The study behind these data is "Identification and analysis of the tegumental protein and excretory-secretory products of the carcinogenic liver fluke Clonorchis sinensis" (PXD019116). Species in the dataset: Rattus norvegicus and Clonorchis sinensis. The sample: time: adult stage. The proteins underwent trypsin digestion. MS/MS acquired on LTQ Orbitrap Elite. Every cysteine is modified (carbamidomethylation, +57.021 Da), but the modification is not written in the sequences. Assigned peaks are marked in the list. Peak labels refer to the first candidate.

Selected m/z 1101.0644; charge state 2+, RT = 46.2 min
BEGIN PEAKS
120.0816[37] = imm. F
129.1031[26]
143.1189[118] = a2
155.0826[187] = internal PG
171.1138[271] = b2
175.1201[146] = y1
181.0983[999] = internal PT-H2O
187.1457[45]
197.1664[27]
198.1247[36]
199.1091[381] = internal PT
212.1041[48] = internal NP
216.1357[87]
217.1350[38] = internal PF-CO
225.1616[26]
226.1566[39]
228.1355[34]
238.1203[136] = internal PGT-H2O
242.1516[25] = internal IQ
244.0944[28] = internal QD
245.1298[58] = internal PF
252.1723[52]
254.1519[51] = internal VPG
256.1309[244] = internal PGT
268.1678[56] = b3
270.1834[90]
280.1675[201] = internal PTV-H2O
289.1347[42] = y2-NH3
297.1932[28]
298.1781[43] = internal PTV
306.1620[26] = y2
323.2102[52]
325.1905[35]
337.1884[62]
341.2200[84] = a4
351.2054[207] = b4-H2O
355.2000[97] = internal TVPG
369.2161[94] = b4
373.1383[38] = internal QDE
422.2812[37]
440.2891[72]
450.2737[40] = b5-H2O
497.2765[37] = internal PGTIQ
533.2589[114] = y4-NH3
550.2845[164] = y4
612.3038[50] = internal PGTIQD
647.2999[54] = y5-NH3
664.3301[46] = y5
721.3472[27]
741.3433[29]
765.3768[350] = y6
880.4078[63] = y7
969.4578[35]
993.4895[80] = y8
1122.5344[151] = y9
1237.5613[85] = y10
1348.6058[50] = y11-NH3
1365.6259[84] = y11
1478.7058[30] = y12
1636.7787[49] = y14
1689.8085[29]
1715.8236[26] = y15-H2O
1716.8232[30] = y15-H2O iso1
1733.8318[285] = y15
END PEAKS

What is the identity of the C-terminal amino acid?
Arginine, symbol R.

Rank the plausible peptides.
GLPTVPGTIQDELDTNPFMR
Probability: 99%
Not ruled out: nothing close

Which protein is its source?
hydroxyacylglutathione hydrolase (CLF_111618, G7YLT3, Clonorchis sinensis), residues 220 to 239; it is shared, with other genes numbering 1.